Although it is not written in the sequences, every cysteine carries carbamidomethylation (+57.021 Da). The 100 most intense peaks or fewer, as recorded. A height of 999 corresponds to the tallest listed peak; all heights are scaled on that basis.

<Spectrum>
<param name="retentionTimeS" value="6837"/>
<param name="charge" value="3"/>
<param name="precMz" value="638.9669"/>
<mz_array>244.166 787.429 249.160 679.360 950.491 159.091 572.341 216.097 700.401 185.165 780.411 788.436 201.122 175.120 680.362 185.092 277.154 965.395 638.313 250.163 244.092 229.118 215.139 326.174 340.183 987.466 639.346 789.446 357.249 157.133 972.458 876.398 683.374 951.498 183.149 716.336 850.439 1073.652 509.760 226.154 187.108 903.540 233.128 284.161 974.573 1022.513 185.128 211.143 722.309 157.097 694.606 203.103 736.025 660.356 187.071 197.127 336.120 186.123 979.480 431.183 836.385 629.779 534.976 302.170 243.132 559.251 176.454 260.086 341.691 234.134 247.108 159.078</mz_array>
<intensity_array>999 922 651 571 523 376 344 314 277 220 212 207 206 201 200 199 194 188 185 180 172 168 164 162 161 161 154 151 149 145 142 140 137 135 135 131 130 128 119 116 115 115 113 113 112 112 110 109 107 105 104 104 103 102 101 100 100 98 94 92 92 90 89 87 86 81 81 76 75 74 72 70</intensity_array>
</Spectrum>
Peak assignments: 159.091 -> imm. W | 183.149 -> LP-CO internal | 211.143 -> LP internal | 216.097 -> SQ internal | 226.154 -> y2-H2O | 244.092 -> NE internal | 244.166 -> y2 | 249.160 -> a2 | 250.163 -> a2 iso1 | 260.086 -> DGS internal | 277.154 -> b2 | 336.120 -> YDG internal | 357.249 -> y3 | 572.341 -> y5 | 683.374 -> y6-NH3 | 700.401 -> y6 | 722.309 -> b6 | 787.429 -> y7 | 788.436 -> y7 iso1 | 789.446 -> y7 iso2 | 950.491 -> y8 | 951.498 -> y8 iso1 | 965.395 -> b8
Possible sequences:
1. LYDGSWNEYSQTNLPK (99%)
Molecular formula: C86H123N21O29 | Theoretical neutral mass: 1913.8796 Da | Mass error: -0.4 ppm | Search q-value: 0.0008 | Protein match: Sulfurtransferase (rhdA2, O67668) | Location: 276-291 | Species: Aquifex aeolicus

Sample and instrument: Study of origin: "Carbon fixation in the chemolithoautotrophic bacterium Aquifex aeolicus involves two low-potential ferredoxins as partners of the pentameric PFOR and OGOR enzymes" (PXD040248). The biological material was derived from Aquifex aeolicus. Experimental condition: strain: VF5; material: cells; medium: SME mineral medium with thiosulfate under H2/CO2; time: late exponential phase; extract: total protein extract (5% SDS), S-Trap digestion. Digestion was done with trypsin. Mass spectrometer Q Exactive, fragmentation HCD.